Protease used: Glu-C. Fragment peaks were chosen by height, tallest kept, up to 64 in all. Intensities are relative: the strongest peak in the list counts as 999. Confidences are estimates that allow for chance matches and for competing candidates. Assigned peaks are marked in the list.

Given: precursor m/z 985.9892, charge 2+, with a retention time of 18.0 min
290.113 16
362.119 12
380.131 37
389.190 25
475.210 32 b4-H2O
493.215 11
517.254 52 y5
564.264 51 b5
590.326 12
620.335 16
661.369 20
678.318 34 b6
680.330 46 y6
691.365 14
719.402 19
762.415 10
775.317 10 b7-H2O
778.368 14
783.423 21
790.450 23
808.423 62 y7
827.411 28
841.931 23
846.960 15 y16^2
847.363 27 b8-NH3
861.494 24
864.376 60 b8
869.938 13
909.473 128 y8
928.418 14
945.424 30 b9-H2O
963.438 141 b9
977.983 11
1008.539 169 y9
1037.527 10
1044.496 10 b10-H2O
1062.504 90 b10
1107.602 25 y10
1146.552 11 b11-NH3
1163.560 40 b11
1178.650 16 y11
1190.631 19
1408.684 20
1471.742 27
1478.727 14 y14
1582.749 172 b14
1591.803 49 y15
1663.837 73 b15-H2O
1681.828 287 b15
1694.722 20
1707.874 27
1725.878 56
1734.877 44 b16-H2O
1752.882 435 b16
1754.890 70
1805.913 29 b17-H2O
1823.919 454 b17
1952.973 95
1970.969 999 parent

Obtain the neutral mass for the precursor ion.
1969.964 Da, found by subtracting 1.00728 from the m/z and multiplying the difference by 2.

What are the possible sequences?
DYTLANDAVVTKYQVAAE
ID confidence: very strong
Runners-up: none